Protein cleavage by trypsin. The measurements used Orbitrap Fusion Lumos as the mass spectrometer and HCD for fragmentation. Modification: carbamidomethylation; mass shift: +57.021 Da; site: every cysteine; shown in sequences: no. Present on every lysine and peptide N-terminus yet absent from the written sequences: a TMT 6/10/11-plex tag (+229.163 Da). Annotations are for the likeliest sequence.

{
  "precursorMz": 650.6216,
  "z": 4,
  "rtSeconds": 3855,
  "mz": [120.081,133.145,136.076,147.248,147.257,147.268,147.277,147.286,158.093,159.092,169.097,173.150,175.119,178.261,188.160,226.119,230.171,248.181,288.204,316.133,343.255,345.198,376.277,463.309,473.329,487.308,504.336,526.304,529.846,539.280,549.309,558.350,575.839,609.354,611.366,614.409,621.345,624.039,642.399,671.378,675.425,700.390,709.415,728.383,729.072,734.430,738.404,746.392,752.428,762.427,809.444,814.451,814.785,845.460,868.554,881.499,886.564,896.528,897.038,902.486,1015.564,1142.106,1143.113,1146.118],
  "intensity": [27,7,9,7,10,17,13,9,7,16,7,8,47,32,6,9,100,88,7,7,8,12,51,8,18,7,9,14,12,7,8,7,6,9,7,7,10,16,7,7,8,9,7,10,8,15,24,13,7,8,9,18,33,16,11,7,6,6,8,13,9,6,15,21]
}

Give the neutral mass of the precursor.
Applying (m/z − 1.00728) × 4 yields 2598.457 Da.

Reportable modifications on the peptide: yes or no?
No modifications to list.

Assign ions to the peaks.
{"F immonium": 120.081, "y1-NH3": 158.093, "W immonium": 159.092, "y1": 175.119, "cleaved tag": 230.171, "y2": 288.204, "b1": 345.198, "b11^3": 609.354, "b12^3": 671.378, "b13^3": 700.390, "y15^3": 709.415, "b14^3": 738.404, "y16^3": 752.428, "y7": 845.460, "y8": 902.486}

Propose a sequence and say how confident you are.
#1 DEGSKAFFKGAWSNVLR | 99%

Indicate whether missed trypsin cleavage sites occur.
The missed-cleavage count is 2, with no cut after K5 and K9.

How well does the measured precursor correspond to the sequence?
That is an error of +1.8 ppm, since the calculated m/z is 650.6204.